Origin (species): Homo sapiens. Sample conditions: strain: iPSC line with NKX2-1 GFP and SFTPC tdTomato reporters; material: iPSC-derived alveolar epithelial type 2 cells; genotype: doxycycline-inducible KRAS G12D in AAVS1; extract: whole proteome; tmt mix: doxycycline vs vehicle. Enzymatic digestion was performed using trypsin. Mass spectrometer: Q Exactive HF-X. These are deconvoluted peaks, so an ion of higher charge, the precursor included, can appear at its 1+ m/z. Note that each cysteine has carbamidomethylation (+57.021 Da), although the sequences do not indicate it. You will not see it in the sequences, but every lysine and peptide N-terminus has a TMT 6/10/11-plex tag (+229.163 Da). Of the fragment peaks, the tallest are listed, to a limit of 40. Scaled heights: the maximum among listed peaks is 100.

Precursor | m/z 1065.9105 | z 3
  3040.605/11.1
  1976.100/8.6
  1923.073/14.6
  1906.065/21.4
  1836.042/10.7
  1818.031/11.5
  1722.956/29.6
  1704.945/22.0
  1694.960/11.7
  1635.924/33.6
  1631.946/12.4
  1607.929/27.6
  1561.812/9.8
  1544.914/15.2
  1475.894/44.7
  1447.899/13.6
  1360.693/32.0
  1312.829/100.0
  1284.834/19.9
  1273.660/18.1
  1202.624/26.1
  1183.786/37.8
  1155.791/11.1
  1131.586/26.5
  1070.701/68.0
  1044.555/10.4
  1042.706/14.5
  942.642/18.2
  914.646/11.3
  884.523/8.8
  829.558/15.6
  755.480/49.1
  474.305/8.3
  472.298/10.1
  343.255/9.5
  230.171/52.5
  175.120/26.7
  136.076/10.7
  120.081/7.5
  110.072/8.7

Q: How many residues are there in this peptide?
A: It contains 24 residues.

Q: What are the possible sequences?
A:
1. LEKLQLEYCSLSAASCEPLASVLR | 0.99

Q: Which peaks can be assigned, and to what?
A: 175.120 is y1; 474.305 is y4; 755.480 is y7; 884.523 is y8; 1044.555 is y9; 1131.586 is y10; 1202.624 is y11; 1273.660 is y12; 1360.693 is y13; 343.255 is b1; 472.298 is b2; 829.558 is b3; 942.642 is b4; 1070.701 is b5; 1183.786 is b6; 1312.829 is b7; 1475.894 is b8; 1635.924 is b9; 1722.956 is b10; 1836.042 is b11; 1923.073 is b12; 1704.945 is b10-H2O; 1818.031 is b11-H2O; 1976.100 is b13-H2O; 914.646 is a4; 1042.706 is a5; 1155.791 is a6; 1284.834 is a7; 1447.899 is a8; 1607.929 is a9; 1694.960 is a10; 136.076 is imm. Y; 230.171 is tag ion

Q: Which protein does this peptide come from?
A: Ribonuclease inhibitor (RNH1, P13489), residues 144 to 167.

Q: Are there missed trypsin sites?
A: The enzyme failed to cut after K3, giving a count of 1.

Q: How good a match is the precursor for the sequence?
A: The mass error is +0.4 ppm, as the calculated m/z is 1065.9101.

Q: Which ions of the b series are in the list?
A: b1, b2, b3, b4, b5, b6, b7, b8, b9, b10, b11 and b12.